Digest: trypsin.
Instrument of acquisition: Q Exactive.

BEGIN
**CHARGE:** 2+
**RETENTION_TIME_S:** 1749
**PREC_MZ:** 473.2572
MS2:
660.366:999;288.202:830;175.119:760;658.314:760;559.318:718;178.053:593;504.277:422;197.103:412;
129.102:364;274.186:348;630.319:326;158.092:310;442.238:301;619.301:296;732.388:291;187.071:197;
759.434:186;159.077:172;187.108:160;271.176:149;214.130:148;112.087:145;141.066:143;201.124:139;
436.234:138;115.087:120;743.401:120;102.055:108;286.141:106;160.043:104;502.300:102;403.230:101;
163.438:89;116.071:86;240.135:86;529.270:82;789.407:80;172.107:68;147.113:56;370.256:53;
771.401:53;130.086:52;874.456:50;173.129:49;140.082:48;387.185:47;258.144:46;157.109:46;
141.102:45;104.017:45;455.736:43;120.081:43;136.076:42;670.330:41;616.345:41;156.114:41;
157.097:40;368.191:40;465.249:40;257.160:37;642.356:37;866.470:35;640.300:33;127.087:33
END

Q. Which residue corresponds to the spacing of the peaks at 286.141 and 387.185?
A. A residue mass of 101.048, that of threonine (T), matches the observed gap of 101.044.

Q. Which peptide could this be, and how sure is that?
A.
1) ADVTGVEVR: probable

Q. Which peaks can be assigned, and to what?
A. 102.06 [immonium E], 112.09 [immonium R-NH3], 157.11 [y1-H2O], 158.09 [y1-NH3], 159.08 [a2], 175.12 [y1], 187.07 [b2], 257.16 [y2-NH3], 258.14 [a3], 274.19 [y2], 286.14 [b3], 387.19 [b4], 403.23 [y3], 502.30 [y4], 559.32 [y5], 642.36 [y6-H2O], 660.37 [y6], 759.43 [y7], 874.46 [y8]
Probable co-eluting peptide: GRLDSELR [z=2] - 214.13 [b2], 288.20 [y2], 442.24 [b4], 504.28 [y4], 529.27 [b5], 619.30 [y5], 658.31 [b6], 732.39 [y6], 771.40 [b7]